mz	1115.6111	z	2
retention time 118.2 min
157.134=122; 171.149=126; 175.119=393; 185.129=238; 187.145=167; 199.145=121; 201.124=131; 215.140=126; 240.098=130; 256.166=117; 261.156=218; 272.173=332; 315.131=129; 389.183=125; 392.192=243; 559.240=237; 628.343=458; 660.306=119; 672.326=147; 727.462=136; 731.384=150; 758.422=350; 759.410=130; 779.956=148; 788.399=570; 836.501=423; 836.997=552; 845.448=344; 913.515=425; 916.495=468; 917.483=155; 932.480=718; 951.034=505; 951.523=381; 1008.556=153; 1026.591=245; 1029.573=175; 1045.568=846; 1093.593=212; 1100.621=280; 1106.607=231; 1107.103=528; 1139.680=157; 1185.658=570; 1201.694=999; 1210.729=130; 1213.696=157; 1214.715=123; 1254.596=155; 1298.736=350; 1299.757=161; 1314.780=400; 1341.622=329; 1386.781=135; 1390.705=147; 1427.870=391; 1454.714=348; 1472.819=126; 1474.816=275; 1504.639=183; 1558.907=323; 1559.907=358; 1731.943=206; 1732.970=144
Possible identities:
1) ALANESGLNFLAIKGPELMNK [probable]
Mods: none
Elemental formula: C99H164N26O30S
Theoretical neutral mass: 2229.1827 Da
Backbone bonds with an ion: 12 of 20
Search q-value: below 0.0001
Organism: Mus musculus
Measured neutral mass: 2229.208 Da
Order not fixed by the main ion series: A1-L2, N4-E5, S6-L8, N9-F10, P16-L18, N20-K21
Interpreted peaks:
- y2, 261.16
- y3, 392.19
- y6, 731.38
- y7, 788.40
- y8, 916.50
- y9, 1029.57
- y10, 1100.62
- y11, 1213.70
- y13, 1474.82
- y16, 1731.94
- b2, 185.13
- b3, 256.17
- a2, 157.13
- precursor-H2O(2+), 1106.61
- precursor-NH3(2+), 1107.10
- int(ANE), 315.13

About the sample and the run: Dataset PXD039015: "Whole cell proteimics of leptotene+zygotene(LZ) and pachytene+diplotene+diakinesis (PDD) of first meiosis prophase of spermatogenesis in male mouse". Material from Mus musculus was analysed. enzyme=trypsin. Which instrument and fragmentation? Q Exactive Plus and HCD.